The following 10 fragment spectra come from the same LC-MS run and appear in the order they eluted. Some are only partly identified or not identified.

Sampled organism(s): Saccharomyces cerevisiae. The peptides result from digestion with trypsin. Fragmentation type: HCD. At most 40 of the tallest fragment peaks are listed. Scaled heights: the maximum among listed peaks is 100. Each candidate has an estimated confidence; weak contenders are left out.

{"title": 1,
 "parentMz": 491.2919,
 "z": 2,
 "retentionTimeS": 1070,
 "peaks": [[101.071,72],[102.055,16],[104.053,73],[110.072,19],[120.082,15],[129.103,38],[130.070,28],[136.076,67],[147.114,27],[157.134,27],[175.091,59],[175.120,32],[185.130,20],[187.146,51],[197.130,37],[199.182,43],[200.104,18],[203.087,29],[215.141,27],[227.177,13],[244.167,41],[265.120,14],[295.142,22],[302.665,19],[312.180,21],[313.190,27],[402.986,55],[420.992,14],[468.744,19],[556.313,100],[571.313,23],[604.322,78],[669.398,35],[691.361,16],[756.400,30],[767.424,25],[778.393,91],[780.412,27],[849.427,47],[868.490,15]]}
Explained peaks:
| m/z | ion |
|---|---|
| 147.114 | y1 +K |
| 244.167 | y2 +P |
| 556.313 | y5 +PSQ |
| 669.398 | y6 +L |
| 868.490 | y8 +AQ |
| 185.130 | b2 +IA |
| 313.190 | b3 +Q |
| 129.103 | y1-H2O |
| 157.134 | a2 |
| 101.071 | immonium Q |
Possible peptides:
1. IAQLPSQPK | 0.99
Intensity explained: 28%
Source protein: Cytochrome B translational activator CBS2 (CBS2, P14905)
Position in protein: 24-32

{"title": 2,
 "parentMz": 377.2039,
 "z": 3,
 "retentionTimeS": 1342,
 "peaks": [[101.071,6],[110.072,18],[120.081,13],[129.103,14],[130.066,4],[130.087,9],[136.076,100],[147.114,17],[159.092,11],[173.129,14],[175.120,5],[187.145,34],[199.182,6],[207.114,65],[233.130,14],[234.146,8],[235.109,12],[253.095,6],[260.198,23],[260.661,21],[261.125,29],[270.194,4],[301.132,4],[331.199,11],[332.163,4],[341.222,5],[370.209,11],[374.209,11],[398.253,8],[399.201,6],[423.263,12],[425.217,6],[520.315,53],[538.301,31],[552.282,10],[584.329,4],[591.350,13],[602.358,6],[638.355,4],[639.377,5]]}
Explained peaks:
| m/z | ion |
|---|---|
| 147.114 | y1 +K |
| 399.201 | y3 +HD |
| 270.194 | b2 +RI |
| 398.253 | b3 +Q |
| 584.329 | b4 +W |
| 129.103 | y1-H2O |
| 130.087 | y1-NH3 |
| 101.071 | immonium Q |
| 110.072 | immonium H |
| 120.081 | immonium F |
| 159.092 | immonium W |
Possible peptides:
1. RIQWFHDK | 0.90
Intensity explained: 17%
Source protein: Large ribosomal subunit protein uL15m (MRPL10, P36520)
Position in protein: 137-144

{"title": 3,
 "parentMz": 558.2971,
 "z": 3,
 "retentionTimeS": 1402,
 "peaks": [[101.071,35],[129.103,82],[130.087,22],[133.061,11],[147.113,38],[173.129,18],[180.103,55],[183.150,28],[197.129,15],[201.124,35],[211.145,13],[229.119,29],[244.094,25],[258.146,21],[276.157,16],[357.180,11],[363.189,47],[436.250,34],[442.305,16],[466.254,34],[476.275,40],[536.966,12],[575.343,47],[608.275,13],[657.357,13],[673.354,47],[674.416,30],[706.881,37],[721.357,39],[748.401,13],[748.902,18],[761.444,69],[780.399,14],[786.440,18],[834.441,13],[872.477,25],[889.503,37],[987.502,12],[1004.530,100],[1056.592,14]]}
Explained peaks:
| m/z | ion |
|---|---|
| 147.113 | y1 +K |
| 276.157 | y2 +E |
| 1056.592 | y9 |
| 706.881 | y12^2 +DQI |
| 780.399 | y13^2 +M(ox) |
| 129.103 | y1-H2O |
| 130.087 | y1-NH3 |
| 258.146 | y2-H2O |
| 748.401 | y13-CH4SO^2 |
| 197.129 | b2-CH4SO |
| 536.966 | precursor-CH4SO^3 |
| 101.071 | immonium Q |
| 748.902 | y13-CH4SO^2 M+1 |
Possible peptides:
1. LM(ox)DQINSRPNVLEK | 0.90
Intensity explained: 28%
Source protein: Uncharacterized protein YGL041W-A, mitochondrial (YGL041W-A, P0C5N3)
Position in protein: 64-77

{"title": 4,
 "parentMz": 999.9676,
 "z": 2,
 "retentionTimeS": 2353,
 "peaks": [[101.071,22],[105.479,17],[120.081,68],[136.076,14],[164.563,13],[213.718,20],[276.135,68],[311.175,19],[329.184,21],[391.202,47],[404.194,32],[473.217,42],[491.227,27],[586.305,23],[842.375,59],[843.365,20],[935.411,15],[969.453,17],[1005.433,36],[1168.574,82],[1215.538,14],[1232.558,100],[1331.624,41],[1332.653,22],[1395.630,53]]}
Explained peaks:
| m/z | ion |
|---|---|
| 391.202 | y3 +PM(ox)K |
| 1232.558 | y12 |
| 1395.630 | y13 +Y |
| 276.135 | b2 +FQ |
| 404.194 | b3 +Q |
| 491.227 | b4 +S |
| 1215.538 | y12-NH3 |
| 1331.624 | y13-CH4SO |
| 473.217 | b4-H2O |
| 586.305 | b5-H2O |
| 311.175 | QSI-H2O internal |
| 329.184 | QSI internal |
| 101.071 | immonium Q |
| 120.081 | immonium F |
| 136.076 | immonium Y |
Possible peptides:
1. FQQSIYPSLNNSGGDPM(ox)K | 0.90
Intensity explained: 66%
Source protein: Presequence protease, mitochondrial (CYM1, P32898)
Position in protein: 201-218

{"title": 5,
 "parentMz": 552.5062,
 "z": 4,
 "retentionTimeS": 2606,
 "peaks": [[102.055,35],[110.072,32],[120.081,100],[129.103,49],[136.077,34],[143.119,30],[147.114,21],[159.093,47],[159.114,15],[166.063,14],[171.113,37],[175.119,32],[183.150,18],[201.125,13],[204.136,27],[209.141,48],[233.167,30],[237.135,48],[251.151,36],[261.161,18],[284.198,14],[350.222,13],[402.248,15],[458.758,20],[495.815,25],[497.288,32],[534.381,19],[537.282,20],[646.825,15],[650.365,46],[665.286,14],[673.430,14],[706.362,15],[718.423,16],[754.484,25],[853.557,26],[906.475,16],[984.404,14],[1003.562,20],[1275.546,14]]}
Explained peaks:
| m/z | ion |
|---|---|
| 175.119 | y1 +R |
| 402.248 | y3 +NI |
| 237.135 | b2 +HV |
| 665.286 | b6 |
| 209.141 | a2 |
| 102.055 | immonium E |
| 110.072 | immonium H |
| 120.081 | immonium F |
| 136.077 | immonium Y |
| 159.093 | immonium W |
Possible peptides:
1. HVPDSEWPRDYEFM(ox)NIR | 0.90
Intensity explained: 38%
Source protein: Cytochrome c oxidase subunit 13, mitochondrial (COX13, P32799)
Position in protein: 86-102

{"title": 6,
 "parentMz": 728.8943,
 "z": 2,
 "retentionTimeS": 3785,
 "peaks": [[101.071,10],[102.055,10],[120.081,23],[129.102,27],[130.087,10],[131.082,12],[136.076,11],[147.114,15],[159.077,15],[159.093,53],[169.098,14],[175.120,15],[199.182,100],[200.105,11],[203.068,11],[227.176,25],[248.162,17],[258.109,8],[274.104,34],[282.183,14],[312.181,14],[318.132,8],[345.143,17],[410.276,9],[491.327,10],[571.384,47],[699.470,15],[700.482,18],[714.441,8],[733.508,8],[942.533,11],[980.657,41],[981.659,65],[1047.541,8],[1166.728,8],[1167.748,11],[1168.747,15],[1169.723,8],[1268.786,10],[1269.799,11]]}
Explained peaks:
| m/z | ion |
|---|---|
| 147.114 | y1 +K |
| 714.441 | y6 |
| 942.533 | y8 +DI |
| 159.077 | b2 +SA |
| 129.102 | y1-H2O |
| 130.087 | y1-NH3 |
| 131.082 | a2 |
| 102.055 | immonium E |
| 120.081 | immonium F |
Possible peptides:
1. SAENLDILLHGFK | 0.90
Intensity explained: 17%
Source protein: Protein MSS18 (MSS18, P08593)
Position in protein: 247-259

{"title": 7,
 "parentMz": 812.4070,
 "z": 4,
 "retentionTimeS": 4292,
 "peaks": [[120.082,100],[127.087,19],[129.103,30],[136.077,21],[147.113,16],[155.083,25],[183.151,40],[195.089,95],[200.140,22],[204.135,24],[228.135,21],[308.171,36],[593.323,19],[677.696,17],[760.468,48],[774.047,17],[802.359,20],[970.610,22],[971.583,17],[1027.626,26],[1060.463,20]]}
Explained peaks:
| m/z | ion |
|---|---|
| 147.113 | y1 +K |
| 204.135 | y2 +G |
| 760.468 | y8 |
| 970.610 | y10 +PI |
| 1027.626 | y11 +G |
| 195.089 | b2 +GH |
| 308.171 | b3 +I |
| 593.323 | b5 +WV |
| 129.103 | y1-H2O |
| 127.087 | GP-CO internal |
| 155.083 | GP internal |
| 120.082 | immonium F |
| 136.077 | immonium Y |
Possible peptides:
1. GHIWVEGDNYFHSIDSNTFGPISSGLVIGK | 0.90
Intensity explained: 73%
Source protein: Mitochondrial inner membrane protease subunit 2 (IMP2, P46972)
Position in protein: 117-146

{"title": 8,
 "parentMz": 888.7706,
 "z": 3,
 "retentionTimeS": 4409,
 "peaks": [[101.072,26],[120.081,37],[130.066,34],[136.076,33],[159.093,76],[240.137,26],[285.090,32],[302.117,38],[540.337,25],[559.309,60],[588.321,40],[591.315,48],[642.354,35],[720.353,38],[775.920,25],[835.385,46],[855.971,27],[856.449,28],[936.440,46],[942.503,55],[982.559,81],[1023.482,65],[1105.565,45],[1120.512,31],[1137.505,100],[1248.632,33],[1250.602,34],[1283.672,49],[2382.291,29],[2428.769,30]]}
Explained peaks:
| m/z | ion |
|---|---|
| 591.315 | y5 |
| 720.353 | y6 +E |
| 835.385 | y7 +D |
| 936.440 | y8 +T |
| 1023.482 | y9 +S |
| 1137.505 | y10 +N |
| 1250.602 | y11 +L |
| 982.559 | b8 |
| 1283.672 | b10 +WD |
| 302.117 | WD internal |
| 101.072 | immonium Q |
| 159.093 | immonium W |
Possible peptides:
1. KLQIEQLEWDMLNSTDETEVSR | 0.90
Intensity explained: 51%
Source protein: External NADH-ubiquinone oxidoreductase 2, mitochondrial (NDE2, Q07500)
Position in protein: 438-459

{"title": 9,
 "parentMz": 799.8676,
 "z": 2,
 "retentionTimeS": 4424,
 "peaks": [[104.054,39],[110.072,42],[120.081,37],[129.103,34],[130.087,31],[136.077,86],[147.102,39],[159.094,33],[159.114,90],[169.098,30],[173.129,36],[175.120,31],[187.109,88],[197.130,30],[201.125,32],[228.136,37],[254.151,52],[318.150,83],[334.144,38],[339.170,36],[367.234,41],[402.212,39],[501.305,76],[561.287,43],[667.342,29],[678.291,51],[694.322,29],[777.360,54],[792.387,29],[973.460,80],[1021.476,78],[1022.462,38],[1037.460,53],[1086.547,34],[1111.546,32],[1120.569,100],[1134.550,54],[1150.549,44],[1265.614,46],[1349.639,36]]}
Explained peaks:
| m/z | ion |
|---|---|
| 175.120 | y1 +R |
| 694.322 | y6 |
| 1037.460 | y9 +DDL |
| 1150.549 | y10 +I |
| 187.109 | b2 +SV |
| 318.150 | b3 +M |
| 402.212 | y4-CH4SO |
| 973.460 | y9-CH4SO |
| 1086.547 | y10-CH4SO |
| 169.098 | b2-H2O |
| 159.114 | a2 |
| 104.054 | immonium M |
Possible peptides:
1. SVMMIDDLLDSGM(ox)R | 0.85
Intensity explained: 34%
Source protein: Altered inheritance of mitochondria protein 18, mitochondrial (AIM18, P38884)
Position in protein: 184-197

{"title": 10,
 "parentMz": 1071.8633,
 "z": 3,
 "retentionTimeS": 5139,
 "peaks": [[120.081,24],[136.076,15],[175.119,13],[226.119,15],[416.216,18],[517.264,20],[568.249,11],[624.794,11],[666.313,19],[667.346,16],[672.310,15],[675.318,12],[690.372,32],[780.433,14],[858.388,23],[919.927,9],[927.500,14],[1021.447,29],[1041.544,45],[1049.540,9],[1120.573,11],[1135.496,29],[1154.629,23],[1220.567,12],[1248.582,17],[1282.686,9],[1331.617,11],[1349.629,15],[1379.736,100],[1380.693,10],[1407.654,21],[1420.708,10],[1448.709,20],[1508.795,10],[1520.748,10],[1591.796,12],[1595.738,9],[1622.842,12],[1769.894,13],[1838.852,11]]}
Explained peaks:
| m/z | ion |
|---|---|
| 416.216 | y4 |
| 517.264 | y5 +T |
| 120.081 | immonium F |
| 136.076 | immonium Y |
Possible peptides:
1. NYDGDVQSDIVAQGFGSLGLM(ox)TSILVTPDGK | 0.60